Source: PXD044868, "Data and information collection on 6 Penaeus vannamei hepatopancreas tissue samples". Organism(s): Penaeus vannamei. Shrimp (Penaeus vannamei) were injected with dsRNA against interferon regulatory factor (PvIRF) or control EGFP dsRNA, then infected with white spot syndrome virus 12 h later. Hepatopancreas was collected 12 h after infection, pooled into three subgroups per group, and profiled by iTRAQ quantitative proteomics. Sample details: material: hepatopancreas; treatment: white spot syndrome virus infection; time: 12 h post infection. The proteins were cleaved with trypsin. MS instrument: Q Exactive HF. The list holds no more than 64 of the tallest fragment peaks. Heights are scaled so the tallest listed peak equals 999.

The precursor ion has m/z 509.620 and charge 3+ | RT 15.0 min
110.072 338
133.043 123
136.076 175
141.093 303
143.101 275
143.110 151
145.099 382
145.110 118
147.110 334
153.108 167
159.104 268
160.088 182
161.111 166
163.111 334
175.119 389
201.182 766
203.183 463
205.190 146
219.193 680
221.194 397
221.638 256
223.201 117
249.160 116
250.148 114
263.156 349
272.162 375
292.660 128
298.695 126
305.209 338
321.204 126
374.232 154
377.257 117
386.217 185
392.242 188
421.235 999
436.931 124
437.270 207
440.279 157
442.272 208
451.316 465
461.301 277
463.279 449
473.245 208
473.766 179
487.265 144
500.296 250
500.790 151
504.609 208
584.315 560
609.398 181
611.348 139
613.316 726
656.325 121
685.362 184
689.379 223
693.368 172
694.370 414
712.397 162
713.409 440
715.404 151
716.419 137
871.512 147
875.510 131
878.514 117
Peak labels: 451.316: y1; 272.162: b2^2; 263.156: b2-H2O^2; 110.072: imm. H; 221.638: b1^2; 442.272: b1; 386.217: b4^2
Likeliest peptide: (+304.21)-HTVEM(+15.99)GTK(+304.21), probability 90%
Modifications: an iTRAQ 8-plex tag on the N-terminus, oxidation on M5 and an iTRAQ 8-plex tag on K8
Elemental formula: C51[13C]14H111N17[15N]2O20S
Calculated mass: 1525.8384 Da
Protein: Translocon-associated protein subunit alpha (C7M84_024914, A0A423TZN8)
Organism: Penaeus vannamei
Neutral mass: 1525.838 Da
Residues the ladder does not order: V3-E4, M5-T7